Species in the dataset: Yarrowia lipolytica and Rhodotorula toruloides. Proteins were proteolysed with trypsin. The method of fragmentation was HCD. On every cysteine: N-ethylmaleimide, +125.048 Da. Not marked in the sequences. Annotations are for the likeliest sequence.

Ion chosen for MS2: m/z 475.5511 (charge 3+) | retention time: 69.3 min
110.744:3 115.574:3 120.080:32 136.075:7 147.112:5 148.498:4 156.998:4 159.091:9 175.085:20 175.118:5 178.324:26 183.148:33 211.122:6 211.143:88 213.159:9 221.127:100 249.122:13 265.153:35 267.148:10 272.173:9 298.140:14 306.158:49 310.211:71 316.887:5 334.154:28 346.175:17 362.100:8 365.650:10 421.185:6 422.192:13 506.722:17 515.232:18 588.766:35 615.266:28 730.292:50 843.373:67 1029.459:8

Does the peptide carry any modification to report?
Negative.

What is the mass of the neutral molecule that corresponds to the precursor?
Computed: 1423.631 Da. Method: (m/z − 1.00728) × 3.

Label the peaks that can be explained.
- 175.118: y1 +R
- 306.158: y2 +M
- 421.185: y3 +D
- 615.266: y5 +GH
- 730.292: y6 +D
- 365.650: y6++
- 843.373: y7 +I
- 422.192: y7++
- 1029.459: y8 +W
- 515.232: y8++
- 588.766: y9++ +F
- 249.122: b2 +TF
- 506.722: y8-NH3++
- 221.127: a2
- 334.154: FW internal
- 120.080: imm. F
- 159.091: imm. W

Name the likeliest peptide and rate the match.
* TFFWIDGHDMR	near certain, 99%

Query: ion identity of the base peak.
Ion: a2. m/z: 221.127. Corresponds to the first 2 residues (TF), charge 1+, minus CO.

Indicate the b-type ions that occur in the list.
b2.